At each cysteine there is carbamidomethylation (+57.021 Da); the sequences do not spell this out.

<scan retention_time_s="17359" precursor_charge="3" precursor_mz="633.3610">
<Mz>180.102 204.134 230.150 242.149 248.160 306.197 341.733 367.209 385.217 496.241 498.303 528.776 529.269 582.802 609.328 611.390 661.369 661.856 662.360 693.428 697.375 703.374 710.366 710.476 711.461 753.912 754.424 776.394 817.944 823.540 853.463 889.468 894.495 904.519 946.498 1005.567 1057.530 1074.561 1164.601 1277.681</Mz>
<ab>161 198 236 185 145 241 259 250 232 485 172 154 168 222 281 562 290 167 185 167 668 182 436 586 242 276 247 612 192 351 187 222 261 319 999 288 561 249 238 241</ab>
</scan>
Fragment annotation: 248.160 (y2), 385.217 (y3), 498.303 (y4), 661.369 (y5), 776.394 (y6), 889.468 (y7), 946.498 (y8), 1074.561 (y9), 611.390 (b5), 306.197 (b5 2+), 823.540 (b7), 230.150 (y2-H2O), 367.209 (y3-H2O), 1057.530 (y9-NH3), 528.776 (y9-H2O 2+), 529.269 (y9-NH3 2+), 693.428 (b6-NH3), 242.149 (int IQ)
Candidate: KIIQQVLQGLDYLHTK isolated at M+1 (prob. 90%)
Modifications: none | Monoisotopic mass: 1896.0833 Da | Matched intensity: 48% | Backbone bonds with an ion: 9 of 15 | Source protein: SRSF protein kinase 1 (SRPK1, Q96SB4) | Species: Homo sapiens | Measured neutral mass: 1897.061 Da (M+1 peak)

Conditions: Derived from Homo sapiens. Sample details: material: cell lysate tryptic digest; method: 1D RP UHPLC-MS/MS, 600 min gradient. The sample was digested using trypsin. Precursors were fragmented using HCD.